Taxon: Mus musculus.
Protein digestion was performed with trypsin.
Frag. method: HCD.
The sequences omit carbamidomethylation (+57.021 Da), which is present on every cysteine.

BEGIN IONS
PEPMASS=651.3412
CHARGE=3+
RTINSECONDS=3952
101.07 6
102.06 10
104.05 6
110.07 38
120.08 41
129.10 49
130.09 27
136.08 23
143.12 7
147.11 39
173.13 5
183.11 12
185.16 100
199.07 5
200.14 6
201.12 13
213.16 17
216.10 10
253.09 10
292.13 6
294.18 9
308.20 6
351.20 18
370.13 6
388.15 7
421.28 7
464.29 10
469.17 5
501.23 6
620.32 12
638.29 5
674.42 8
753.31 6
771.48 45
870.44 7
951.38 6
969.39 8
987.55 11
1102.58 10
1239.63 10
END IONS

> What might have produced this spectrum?
  LVGDTNIHDSEPPLLGFK, probability 0.99

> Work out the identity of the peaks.
y1 at 147.11, y2 at 294.18, y3 at 351.20, y4 at 464.29, y6 at 674.42, y7 at 771.48, y9 at 987.55, y10 at 1102.58, y11 at 1239.63, y11^2 at 620.32, y16^2 at 870.44, b2 at 213.16, y1-H2O at 129.10, y1-NH3 at 130.09, a2 at 185.16, internal-TN at 216.10, internal-HD at 253.09, internal-PPL at 308.20, internal-GDTN at 388.15, internal-PPLL at 421.28, internal-HDSE at 469.17, imm E at 102.06, imm H at 110.07, imm F at 120.08

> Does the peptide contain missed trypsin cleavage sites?
Missed cleavages: none.